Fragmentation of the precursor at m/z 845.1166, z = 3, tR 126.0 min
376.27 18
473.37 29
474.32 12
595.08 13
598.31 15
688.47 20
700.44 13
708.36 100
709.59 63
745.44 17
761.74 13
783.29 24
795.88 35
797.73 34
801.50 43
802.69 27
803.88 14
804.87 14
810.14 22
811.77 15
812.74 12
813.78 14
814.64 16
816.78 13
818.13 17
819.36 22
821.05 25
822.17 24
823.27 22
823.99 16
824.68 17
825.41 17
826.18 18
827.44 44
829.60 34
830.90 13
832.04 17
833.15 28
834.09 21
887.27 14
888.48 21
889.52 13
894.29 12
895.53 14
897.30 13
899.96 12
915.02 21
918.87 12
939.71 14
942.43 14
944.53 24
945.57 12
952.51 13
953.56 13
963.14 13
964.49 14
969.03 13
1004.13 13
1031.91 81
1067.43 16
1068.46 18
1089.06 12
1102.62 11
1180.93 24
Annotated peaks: 708.36 is y6 | 801.50 is b5 | 802.69 is b5 M+1 | 888.48 is b6 | 688.47 is b4 | 1067.43 is y9 | 952.51 is y8 | 889.52 is b6 M+1
Leading candidate: [TMT6plex]-TPFLLSGTSYK[Acetyl]DLMPHDLAR
Confidence in the match: 0.90
Also possible: nothing close
Modified residues: a TMT 6/10/11-plex tag on the N-terminus and acetylation on K11
Chemical formula: C112[13C]4H182N27[15N]O33S
Theoretical neutral mass: 2532.3249 Da
Explained intensity: 18%
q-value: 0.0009
Source protein: Trifunctional enzyme subunit beta, mitochondrial (HADHB, P55084)
Species: Homo sapiens
Neutral mass: 2532.328 Da
Residues whose order the peaks leave open: T1-L4, G7-K11, L13-M14, P15-R20

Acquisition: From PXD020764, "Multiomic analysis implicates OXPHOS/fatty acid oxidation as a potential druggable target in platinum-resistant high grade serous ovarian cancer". Sample species: Homo sapiens. Sample conditions: material: cells; health: high grade serous ovarian cancer; extract: acetyl-lysine peptide enrichment (acetylome); multiplexed conditions: cell line pairs (platinum-sensitive and resistant), carboplatin 8 h, 24 h or vehicle, plus bridge channel. Digestion was done with trypsin. These are CID spectra acquired on Orbitrap Fusion. Expect fragment mass errors of up to 0.5 m/z.